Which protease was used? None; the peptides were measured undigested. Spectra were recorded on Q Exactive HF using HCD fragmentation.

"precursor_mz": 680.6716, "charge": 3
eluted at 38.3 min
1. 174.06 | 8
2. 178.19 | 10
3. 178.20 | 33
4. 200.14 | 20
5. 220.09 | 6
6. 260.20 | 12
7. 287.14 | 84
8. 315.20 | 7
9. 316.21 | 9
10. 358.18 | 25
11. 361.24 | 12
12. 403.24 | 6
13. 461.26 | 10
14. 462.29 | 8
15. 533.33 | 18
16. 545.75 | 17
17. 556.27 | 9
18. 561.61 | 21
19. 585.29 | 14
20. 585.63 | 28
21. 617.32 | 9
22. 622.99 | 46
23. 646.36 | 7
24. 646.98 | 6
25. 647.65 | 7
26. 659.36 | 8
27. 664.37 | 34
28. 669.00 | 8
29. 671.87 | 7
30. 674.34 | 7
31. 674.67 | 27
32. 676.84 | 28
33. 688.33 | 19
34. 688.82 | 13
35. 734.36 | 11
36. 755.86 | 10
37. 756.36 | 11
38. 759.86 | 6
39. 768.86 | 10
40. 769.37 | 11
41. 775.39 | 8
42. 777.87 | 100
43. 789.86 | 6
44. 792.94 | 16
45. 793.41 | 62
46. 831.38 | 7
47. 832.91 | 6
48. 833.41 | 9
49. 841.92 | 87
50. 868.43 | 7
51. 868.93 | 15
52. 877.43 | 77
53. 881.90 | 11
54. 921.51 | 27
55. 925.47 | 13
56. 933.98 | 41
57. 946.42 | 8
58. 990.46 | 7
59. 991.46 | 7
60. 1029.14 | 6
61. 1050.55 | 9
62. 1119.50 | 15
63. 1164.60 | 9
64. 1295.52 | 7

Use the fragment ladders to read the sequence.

Taking the precursor at m/z 680.6716 with its charge of 3+, we get a neutral mass of 2038.993 Da.

y series (read from the C-terminus; start 19.018, water plus a proton):
y2 260.20: +241.18 = a gap that could be K + L/I
y3 361.24: +101.04 = T
y4 462.29: +101.05 = T
y5 533.33: +71.04 = A
y6 664.37: +131.04 = M
y7 793.41: +129.04 = E
y8 921.51: +128.10 = K
y9 1050.55: +129.04 = E
y10 1164.60: +114.05 = N
MH+ - last y ion: 875.40 = an unassigned stretch

b ions in order from the N-terminus, measured from a proton (1.007):
b1 174.06: +173.05 = M with the terminal +42.01
b2 287.14: +113.08 = L/I
b3 358.18: +71.04 = A
b 688.33: +330.15 = an unassigned stretch
b 990.46: +302.13 = an unassigned stretch
b 1119.50: +129.04 = E

Joining the ladders at b 688.33 and y 1164.60: 188.08 = a gap that could be G + M, or S + T

So far the sequence reads [Acetyl]-MLA<gap 330.15><gap 188.08>NEKEMATT<gap 241.18>, with masses in place of the unread parts. Read L as L or I.

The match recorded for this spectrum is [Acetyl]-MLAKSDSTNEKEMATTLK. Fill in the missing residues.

330.15: KSD, 330.154 by calculation
188.08: ST, 188.080 by calculation
241.18: LK, 241.179 by calculation
Its calculated mass is 2038.991 Da, and the precursor gives 2038.993.

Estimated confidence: very strong, 99%
Fragment assignments:
- 260.20: y2
- 361.24: y3
- 462.29: y4
- 533.33: y5
- 664.37: y6
- 793.41: y7
- 921.51: y8
- 461.26: y8++
- 1050.55: y9
- 1164.60: y10
- 676.84: y12++
- 734.36: y13++
- 777.87: y14++
- 841.92: y15++
- 561.61: y15+++
- 877.43: y16++
- 585.29: y16+++
- 933.98: y17++
- 622.99: y17+++
- 174.06: b1
- 287.14: b2
- 358.18: b3
- 688.33: b6
- 990.46: b9
- 1119.50: b10
- 688.82: b12++
- 789.86: b14++
- 646.36: y6-H2O
- 768.86: y14-H2O++
- 832.91: y15-H2O++
- 833.41: y15-NH3++
- 868.43: y16-H2O++
- 868.93: y16-NH3++
- 925.47: y17-NH3++
- 831.38: b15-H2O++
- 881.90: b16-H2O++
- 674.67: p-H2O+++
- 200.14: internal-AK
- 585.63: y16+++ M+1
- 769.37: y14-H2O++ M+1
- 991.46: b9 M+1